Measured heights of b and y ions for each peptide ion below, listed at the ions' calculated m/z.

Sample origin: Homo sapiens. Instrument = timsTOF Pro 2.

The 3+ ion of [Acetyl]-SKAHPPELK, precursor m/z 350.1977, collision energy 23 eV
(258.145,403) <b2>
(260.197,847) <y2>
(292.176,267) <y5++>
(329.182,466) <b3>
(330.677,438) <b6++>
(360.706,381) <y6++>
(389.239,273) <y3>
(395.198,239) <b7++>
(396.224,278) <y7++>
(466.241,375) <b4>
(486.292,830) <y4>
(563.294,273) <b5>
(583.345,1000) <y5>
(660.346,506) <b6>
(720.404,369) <y6>
(789.389,261) <b7>
(791.441,239) <y7>

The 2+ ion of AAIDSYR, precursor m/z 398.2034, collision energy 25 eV
(338.182,200) <y2>
(425.214,341) <y3>
(458.225,196) <b5>
(540.241,889) <y4>
(653.325,1000) <y5>
(724.362,600) <y6>

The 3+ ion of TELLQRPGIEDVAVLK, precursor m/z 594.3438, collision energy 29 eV
(231.098,338) <b2>
(344.182,195) <b3>
(371.216,282) <b6++>
(430.302,135) <y4>
(457.266,137) <b4>
(504.795,201) <b9++>
(529.371,95) <y5>
(585.324,66) <b5>
(598.854,224) <y11++>
(626.830,174) <b11++>
(644.398,66) <y6>
(662.883,752) <y12++>
(719.425,457) <y13++>
(741.425,129) <b6>
(773.440,77) <y7>
(775.967,1000) <y14++>
(840.488,464) <y15++>
(886.524,103) <y8>
(895.500,87) <b8>
(943.546,119) <y9>
(1040.599,82) <y10>
(1252.653,119) <b11>
(1351.722,103) <b12>

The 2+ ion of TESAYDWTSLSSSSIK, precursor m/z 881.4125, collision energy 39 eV
(231.098,417) <b2>
(260.197,312) <y2>
(318.130,422) <b3>
(347.229,367) <y3>
(389.167,251) <b4>
(434.261,166) <y4>
(521.293,276) <y5>
(552.230,322) <b5>
(608.325,1000) <y6>
(667.257,221) <b6>
(721.409,221) <y7>
(808.441,372) <y8>
(853.336,276) <b7>
(909.489,367) <y9>
(954.384,256) <b8>
(1041.416,126) <b9>
(1095.568,337) <y10>
(1154.500,337) <b10>
(1210.595,342) <y11>
(1241.532,261) <b11>
(1373.658,191) <y12>
(1444.695,55) <y13>
(1502.628,50) <b14>
(1531.728,156) <y14>
(1660.770,216) <y15>

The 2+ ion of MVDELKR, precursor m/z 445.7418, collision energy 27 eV
(231.116,126) <b2>
(303.214,44) <y2>
(346.143,62) <b3>
(416.298,74) <y3>
(545.341,199) <y4>
(588.270,57) <b5>
(660.367,1000) <y5>
(716.365,15) <b6>
(759.436,250) <y6>

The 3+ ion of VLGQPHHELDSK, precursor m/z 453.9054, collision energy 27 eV
(213.160,635) <b2>
(234.145,545) <y2>
(462.256,474) <y4>
(481.738,1000) <y8++>
(574.278,718) <y10++>
(591.298,365) <y5>
(630.820,795) <y11++>
(728.357,404) <y6>
(769.410,397) <b7>
(865.416,404) <y7>
(962.469,654) <y8>
(1147.549,167) <y10>

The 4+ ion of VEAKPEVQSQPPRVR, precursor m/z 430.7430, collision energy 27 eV
(312.701,146) <y5++>
(420.246,119) <y7++>
(484.275,156) <y8++>
(525.303,156) <b5>
(527.341,254) <y4>
(533.809,192) <y9++>
(598.331,423) <y10++>
(624.394,231) <y5>
(646.857,1000) <y11++>
(710.905,304) <y12++>
(752.453,119) <y6>
(753.414,50) <b7>
(839.485,165) <y7>
(967.543,30) <y8>

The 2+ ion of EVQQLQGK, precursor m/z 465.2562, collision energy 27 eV
(229.118,104) <b2>
(332.193,513) <y3>
(357.177,226) <b3>
(445.277,535) <y4>
(485.235,239) <b4>
(573.336,692) <y5>
(598.320,116) <b5>
(701.394,1000) <y6>
(726.378,170) <b6>
(783.400,157) <b7>
(800.462,126) <y7>